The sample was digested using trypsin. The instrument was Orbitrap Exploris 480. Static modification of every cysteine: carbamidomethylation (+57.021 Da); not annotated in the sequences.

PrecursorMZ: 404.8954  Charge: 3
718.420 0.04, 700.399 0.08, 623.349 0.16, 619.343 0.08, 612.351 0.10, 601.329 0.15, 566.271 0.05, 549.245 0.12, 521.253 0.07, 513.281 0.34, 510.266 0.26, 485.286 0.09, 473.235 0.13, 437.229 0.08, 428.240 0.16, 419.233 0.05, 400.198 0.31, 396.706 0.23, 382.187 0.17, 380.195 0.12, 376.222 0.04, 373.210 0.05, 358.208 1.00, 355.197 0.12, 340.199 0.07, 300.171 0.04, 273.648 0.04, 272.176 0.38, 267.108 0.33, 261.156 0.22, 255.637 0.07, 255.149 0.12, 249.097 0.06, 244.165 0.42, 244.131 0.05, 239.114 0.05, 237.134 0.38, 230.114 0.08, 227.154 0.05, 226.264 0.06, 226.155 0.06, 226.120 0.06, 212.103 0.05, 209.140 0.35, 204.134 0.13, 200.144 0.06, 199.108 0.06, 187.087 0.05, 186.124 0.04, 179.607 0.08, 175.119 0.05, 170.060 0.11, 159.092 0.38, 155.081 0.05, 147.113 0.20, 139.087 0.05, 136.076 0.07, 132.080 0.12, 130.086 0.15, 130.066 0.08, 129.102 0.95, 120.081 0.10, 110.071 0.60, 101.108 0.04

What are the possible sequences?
{"HVYLVKDPGGK": "very high"}

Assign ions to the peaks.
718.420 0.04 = unassigned, 700.399 0.08 = y7+, 623.349 0.16 = unassigned, 619.343 0.08 = unassigned, 612.351 0.10 = b5+, 601.329 0.15 = y6+, 566.271 0.05 = unassigned, 549.245 0.12 = unassigned, 521.253 0.07 = unassigned, 513.281 0.34 = b4+, 510.266 0.26 = unassigned, 485.286 0.09 = a4+, 473.235 0.13 = y5+, 437.229 0.08 = unassigned, 428.240 0.16 = b7++, 419.233 0.05 = b7-H2O++, 400.198 0.31 = b3+, 396.706 0.23 = unassigned, 382.187 0.17 = b3-H2O+, 380.195 0.12 = unassigned, 376.222 0.04 = int(VYL), 373.210 0.05 = unassigned, 358.208 1.00 = y4+, 355.197 0.12 = unassigned, 340.199 0.07 = y4-H2O+, 300.171 0.04 = unassigned, 273.648 0.04 = unassigned, 272.176 0.38 = unassigned, 267.108 0.33 = unassigned, 261.156 0.22 = y3+, 255.637 0.07 = unassigned, 255.149 0.12 = unassigned, 249.097 0.06 = unassigned, 244.165 0.42 = unassigned, 244.131 0.05 = y3-NH3+, 239.114 0.05 = unassigned, 237.134 0.38 = b2+, 230.114 0.08 = unassigned, 227.154 0.05 = unassigned, 226.264 0.06 = unassigned, 226.155 0.06 = unassigned, 226.120 0.06 = unassigned, 212.103 0.05 = int(PGG), 209.140 0.35 = a2+, 204.134 0.13 = y2+, 200.144 0.06 = unassigned, 199.108 0.06 = unassigned, 187.087 0.05 = unassigned, 186.124 0.04 = y2-H2O+, 179.607 0.08 = y4++, 175.119 0.05 = unassigned, 170.060 0.11 = unassigned, 159.092 0.38 = unassigned, 155.081 0.05 = int(PG), 147.113 0.20 = y1+, 139.087 0.05 = unassigned, 136.076 0.07 = imm Y, 132.080 0.12 = unassigned, 130.086 0.15 = y1-NH3+, 130.066 0.08 = unassigned, 129.102 0.95 = y1-H2O+, 120.081 0.10 = unassigned, 110.071 0.60 = imm H, 101.108 0.04 = imm K

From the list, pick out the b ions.
b2, b3, b4, b5 and b7.